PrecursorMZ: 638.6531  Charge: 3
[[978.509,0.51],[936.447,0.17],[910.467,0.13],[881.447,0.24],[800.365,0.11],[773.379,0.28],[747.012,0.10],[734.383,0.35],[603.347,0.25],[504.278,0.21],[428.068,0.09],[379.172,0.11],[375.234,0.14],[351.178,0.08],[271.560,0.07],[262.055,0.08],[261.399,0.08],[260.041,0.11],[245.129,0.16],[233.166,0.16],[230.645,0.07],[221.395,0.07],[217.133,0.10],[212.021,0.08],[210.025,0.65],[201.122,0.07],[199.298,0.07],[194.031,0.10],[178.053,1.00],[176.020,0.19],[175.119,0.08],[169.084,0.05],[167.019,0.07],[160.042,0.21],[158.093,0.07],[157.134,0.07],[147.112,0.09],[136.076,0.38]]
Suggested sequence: SDQSNKIYPFMVELSR
Assignment confidence: confident, 99%
Alternatives: none
PTMs: none; Theoretical neutral mass: 1912.9353 Da; Error: +1.1 ppm; Explained intensity: 43%; Backbone bonds with an ion: 8 of 15; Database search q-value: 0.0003; Precursor neutral mass: 1912.937 Da
Explained peaks: immonium Y at 136.076, y_1-17 at 158.093, y_1 at 175.119, int(LS) at 201.122, y_2-17 at 245.129, y_3 at 375.234, y_4 at 504.278, y_5 at 603.347, y_6 at 734.383, b_7 at 773.379, y_7 at 881.447, b_8 at 936.447, y_8 at 978.509

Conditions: organism=Arabidopsis thaliana. Sample details: strain: Col-0; material: seedlings; time: 2 weeks old. The protease here was trypsin. Peptides were fragmented with HCD and the spectra were recorded on Q Exactive.